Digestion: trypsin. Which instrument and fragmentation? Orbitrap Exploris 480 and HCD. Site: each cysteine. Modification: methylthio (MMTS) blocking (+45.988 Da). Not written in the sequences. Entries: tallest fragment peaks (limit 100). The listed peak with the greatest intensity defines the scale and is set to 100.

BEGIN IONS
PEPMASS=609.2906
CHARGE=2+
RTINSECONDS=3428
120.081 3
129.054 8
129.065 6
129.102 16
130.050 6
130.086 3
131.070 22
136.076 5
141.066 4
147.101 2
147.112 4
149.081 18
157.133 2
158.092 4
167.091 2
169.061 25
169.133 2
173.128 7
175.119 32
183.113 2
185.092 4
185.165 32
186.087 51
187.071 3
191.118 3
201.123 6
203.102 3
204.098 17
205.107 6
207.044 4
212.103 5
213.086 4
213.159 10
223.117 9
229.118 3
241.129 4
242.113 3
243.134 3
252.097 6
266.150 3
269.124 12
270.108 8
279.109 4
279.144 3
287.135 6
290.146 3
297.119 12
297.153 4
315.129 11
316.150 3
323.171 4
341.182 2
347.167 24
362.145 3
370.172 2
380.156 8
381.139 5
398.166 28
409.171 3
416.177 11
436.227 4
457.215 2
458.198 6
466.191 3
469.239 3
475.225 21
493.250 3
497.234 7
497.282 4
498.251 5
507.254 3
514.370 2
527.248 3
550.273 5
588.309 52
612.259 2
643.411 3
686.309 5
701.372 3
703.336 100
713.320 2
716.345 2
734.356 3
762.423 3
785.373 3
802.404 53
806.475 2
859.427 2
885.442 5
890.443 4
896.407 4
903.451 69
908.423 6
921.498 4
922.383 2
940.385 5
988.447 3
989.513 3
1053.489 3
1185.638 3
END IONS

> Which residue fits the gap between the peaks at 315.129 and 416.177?
Measured gap 101.048 versus residue mass 101.048: a match to threonine (T).

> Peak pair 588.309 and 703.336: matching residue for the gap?
Here the gap is 115.027, a match for aspartate (D) with its residue mass of 115.027.

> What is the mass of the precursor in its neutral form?
1216.567 Da, where the mass equals 2 times (m/z − 1.00728).

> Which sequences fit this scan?
(+42.01)-SGQTVDLQGDR (confidence 0.99)

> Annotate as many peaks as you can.
y1 175.119
y2 290.146
y3 347.167
y4 475.225
y5 588.309
y6 703.336
y7 802.404
y8 903.451
b1 130.050
b2 187.071
b3 315.129
b4 416.177
y1-NH3 158.092
y4-H2O 457.215
y4-NH3 458.198
y6-NH3 686.309
y7-NH3 785.373
y8-H2O 885.442
y9-H2O++ 507.254
b2-H2O 169.061
b3-H2O 297.119
b4-H2O 398.166
b5-H2O 497.234
b6-H2O 612.259
a3 287.135
TV-CO internal 173.128
TV-H2O internal 183.113
GQ internal 186.087
TV internal 201.123
DL internal 229.118
TVD internal 316.150